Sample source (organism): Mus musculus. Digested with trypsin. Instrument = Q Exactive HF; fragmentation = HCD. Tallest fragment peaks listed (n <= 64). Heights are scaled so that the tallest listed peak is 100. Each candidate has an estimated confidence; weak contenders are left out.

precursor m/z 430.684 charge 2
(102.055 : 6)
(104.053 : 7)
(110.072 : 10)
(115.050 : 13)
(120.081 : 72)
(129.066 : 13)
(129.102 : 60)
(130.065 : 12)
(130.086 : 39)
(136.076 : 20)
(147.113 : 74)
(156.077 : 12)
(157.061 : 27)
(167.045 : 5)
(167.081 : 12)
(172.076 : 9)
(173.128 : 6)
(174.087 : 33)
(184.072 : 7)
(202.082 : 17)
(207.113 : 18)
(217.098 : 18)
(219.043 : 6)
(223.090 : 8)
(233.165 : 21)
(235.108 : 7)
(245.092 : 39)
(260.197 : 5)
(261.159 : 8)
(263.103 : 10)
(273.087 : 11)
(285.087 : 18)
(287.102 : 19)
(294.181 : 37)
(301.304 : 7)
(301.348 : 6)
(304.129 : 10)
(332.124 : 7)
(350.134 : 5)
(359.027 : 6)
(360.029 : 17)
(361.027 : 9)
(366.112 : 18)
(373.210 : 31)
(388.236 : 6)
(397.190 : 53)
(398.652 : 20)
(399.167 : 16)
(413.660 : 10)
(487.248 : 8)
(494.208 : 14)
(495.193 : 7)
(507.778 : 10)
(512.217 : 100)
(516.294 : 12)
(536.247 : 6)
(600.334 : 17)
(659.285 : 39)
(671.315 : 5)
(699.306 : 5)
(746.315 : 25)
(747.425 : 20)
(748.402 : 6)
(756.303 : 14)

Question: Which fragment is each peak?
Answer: y1 +K (147.11), y2 +F (294.18), y3 +C (397.19), y4 +D (512.22), y5 +F (659.29), y6 +S (746.32), b2 +NS (202.08), y1-18 (129.10), y1-17 (130.09), y4-18 (494.21), y4-17 (495.19), b2-18 (184.07), b3-17 (332.12), a2 (174.09), internal SF-28 (207.11), internal SF-18 (217.10), internal DC (219.04), internal SF (235.11), internal FD (263.10), internal SFD (350.13), internal FDC (366.11), imm. F (120.08)

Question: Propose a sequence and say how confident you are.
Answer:
* NSFDCFK	almost certain, 99%